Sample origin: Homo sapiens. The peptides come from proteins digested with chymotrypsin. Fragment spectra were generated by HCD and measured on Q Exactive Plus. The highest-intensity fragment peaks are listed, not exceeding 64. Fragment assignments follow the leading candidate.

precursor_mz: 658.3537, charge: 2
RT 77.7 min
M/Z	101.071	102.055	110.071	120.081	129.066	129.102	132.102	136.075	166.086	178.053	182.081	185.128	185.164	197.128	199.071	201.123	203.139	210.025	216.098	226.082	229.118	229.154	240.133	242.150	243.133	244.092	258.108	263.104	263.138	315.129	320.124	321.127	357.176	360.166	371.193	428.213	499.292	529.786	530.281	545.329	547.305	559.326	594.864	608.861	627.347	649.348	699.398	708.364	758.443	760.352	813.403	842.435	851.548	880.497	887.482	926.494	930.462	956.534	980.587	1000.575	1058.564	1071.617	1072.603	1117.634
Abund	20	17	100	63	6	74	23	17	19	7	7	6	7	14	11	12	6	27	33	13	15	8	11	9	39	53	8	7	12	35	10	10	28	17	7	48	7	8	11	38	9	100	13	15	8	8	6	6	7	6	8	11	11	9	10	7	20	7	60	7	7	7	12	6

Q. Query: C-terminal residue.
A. F (phenylalanine).

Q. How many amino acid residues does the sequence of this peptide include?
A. Peptide length = 13 residues.

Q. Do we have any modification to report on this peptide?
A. No, none to report.

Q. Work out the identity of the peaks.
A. Imm-E (102.055), Imm-H (110.071), Imm-F (120.081), y1 (166.086), b3-H2O (240.133), y3 (360.166), y8-H2O++ (428.213), y10++ (529.786), y5 (530.281), b11++ (547.305), precursor-H2O++ (649.348), y7 (760.352), y9 (930.462), b10 (956.534), y10 (1058.564)

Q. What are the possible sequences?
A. GSIKGLTEGLHGF [secure, 99%]

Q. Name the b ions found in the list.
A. b10 and b11.